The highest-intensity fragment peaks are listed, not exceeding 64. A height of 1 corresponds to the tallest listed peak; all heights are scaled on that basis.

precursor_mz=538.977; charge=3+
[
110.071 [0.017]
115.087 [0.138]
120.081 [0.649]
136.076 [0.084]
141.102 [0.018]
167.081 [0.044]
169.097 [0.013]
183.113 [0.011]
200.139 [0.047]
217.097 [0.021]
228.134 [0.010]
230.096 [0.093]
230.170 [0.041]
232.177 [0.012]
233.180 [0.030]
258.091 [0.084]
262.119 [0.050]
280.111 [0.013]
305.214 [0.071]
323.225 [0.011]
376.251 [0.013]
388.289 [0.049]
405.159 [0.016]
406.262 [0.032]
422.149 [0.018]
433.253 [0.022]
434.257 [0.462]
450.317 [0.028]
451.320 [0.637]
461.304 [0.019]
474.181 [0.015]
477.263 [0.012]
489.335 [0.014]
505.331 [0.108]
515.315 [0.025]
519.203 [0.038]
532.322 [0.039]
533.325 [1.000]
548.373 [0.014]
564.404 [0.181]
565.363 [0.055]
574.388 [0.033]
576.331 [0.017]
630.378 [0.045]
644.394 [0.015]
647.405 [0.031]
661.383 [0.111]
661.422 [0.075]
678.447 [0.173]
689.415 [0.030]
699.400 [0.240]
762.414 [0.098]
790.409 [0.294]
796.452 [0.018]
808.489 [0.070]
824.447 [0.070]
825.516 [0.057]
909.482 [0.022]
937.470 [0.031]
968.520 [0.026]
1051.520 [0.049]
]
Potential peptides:
1. (+304.21)-EVPC(+57.02)FNIK(+304.21) [99%]
Modified residues: a TMTpro tag on the N-terminus, carbamidomethylation on C4 and a TMTpro tag on K8; Chemical formula: C61[13C]14H121N13[15N]4O19S; Intensity explained: 77%; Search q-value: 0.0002; Order taken from the database: none
Ion assignments:
[
110.071 [0.017] (unknown)
115.087 [0.138] (unknown)
120.081 [0.649] (Imm-F)
136.076 [0.084] (unknown)
141.102 [0.018] (unknown)
167.081 [0.044] (unknown)
169.097 [0.013] (unknown)
183.113 [0.011] (unknown)
200.139 [0.047] (internal NI-CO)
217.097 [0.021] (unknown)
228.134 [0.010] (internal NI)
230.096 [0.093] (internal PC(+57.02)-CO)
230.170 [0.041] (unknown)
232.177 [0.012] (unknown)
233.180 [0.030] (unknown)
258.091 [0.084] (internal PC(+57.02))
262.119 [0.050] (internal FN)
280.111 [0.013] (unknown)
305.214 [0.071] (tag ion)
323.225 [0.011] (unknown)
376.251 [0.013] (unknown)
388.289 [0.049] (unknown)
405.159 [0.016] (internal PC(+57.02)F)
406.262 [0.032] (a1)
422.149 [0.018] (internal C(+57.02)FN)
433.253 [0.022] (unknown)
434.257 [0.462] (b1)
450.317 [0.028] (unknown)
451.320 [0.637] (y1)
461.304 [0.019] (unknown)
474.181 [0.015] (unknown)
477.263 [0.012] (unknown)
489.335 [0.014] (unknown)
505.331 [0.108] (a2)
515.315 [0.025] (b2-H2O)
519.203 [0.038] (internal PC(+57.02)FN)
532.322 [0.039] (unknown)
533.325 [1.000] (b2)
548.373 [0.014] (unknown)
564.404 [0.181] (y2)
565.363 [0.055] (unknown)
574.388 [0.033] (unknown)
576.331 [0.017] (unknown)
630.378 [0.045] (b3)
644.394 [0.015] (unknown)
647.405 [0.031] (unknown)
661.383 [0.111] (unknown)
661.422 [0.075] (y3-NH3)
678.447 [0.173] (y3)
689.415 [0.030] (unknown)
699.400 [0.240] (unknown)
762.414 [0.098] (a4)
790.409 [0.294] (b4)
796.452 [0.018] (unknown)
808.489 [0.070] (y4-NH3)
824.447 [0.070] (unknown)
825.516 [0.057] (y4)
909.482 [0.022] (a5)
937.470 [0.031] (b5)
968.520 [0.026] (y5-NH3)
1051.520 [0.049] (b6)
]

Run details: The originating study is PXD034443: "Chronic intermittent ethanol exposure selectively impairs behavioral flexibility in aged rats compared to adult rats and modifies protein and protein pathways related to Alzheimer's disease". Sample source (organism): Rattus norvegicus. Sample conditions: material: hippocampus; time: aged (70 weeks old at start); tmt mix: ethanol gavage and water gavage rats; fraction: 9. The protease here was trypsin. The peptides were measured on Q Exactive HF.